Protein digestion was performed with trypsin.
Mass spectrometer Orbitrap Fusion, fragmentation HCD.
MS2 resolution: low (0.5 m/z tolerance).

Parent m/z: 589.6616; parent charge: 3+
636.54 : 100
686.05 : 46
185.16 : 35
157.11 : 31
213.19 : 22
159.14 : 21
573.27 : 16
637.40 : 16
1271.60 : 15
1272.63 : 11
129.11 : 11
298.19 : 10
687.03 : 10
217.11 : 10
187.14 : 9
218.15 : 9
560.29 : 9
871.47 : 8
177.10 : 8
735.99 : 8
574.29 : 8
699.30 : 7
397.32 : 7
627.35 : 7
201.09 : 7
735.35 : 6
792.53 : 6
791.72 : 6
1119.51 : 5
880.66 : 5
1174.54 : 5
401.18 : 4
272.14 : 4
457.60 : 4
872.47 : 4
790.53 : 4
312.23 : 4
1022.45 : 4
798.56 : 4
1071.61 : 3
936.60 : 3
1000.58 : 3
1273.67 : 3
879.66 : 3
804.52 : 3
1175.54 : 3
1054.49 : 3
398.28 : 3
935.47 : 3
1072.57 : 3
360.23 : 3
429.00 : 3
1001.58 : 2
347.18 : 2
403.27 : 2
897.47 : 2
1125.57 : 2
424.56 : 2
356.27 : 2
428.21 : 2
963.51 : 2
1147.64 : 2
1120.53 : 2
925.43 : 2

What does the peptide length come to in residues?
Residues: 17.

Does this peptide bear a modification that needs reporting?
Modifications to report: none.

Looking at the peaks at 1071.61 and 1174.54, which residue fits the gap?
A residue mass of 103.01, that of cysteine (C), matches the observed gap of 102.93.

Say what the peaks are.
218.15: y2
347.18: y3
573.27: y5
871.47: y8
1000.58: y9
1071.61: y10
1174.54: y11
1271.60: y12
636.54: y12 2+
686.05: y13 2+
735.35: y14 2+
185.16: b2
298.19: b3
397.32: b4
129.11: y1-H2O
201.09: y2-NH3
1054.49: y10-NH3
627.35: y12-H2O 2+
935.47: b10-H2O
157.11: a2
560.29: y16-H2O 3+ or y16-NH3 3+
574.29: y5 iso1
872.47: y8 iso1
1072.57: y10 iso1
1175.54: y11 iso1
1272.63: y12 iso1

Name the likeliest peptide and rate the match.
* ALIVVPCAEGKIPEEAK: 99%

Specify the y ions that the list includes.
y2, y3, y5, y8, y9, y10, y11, y12, y13 and y14.

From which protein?
Isoform 2 of Splicing regulatory glutamine/lysine-rich protein 1 (Srek1, Q8BZX4-2), residues 90 to 106.

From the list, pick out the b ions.
b2, b3 and b4.

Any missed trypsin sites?
No cut occurred after K11, so the count is 1.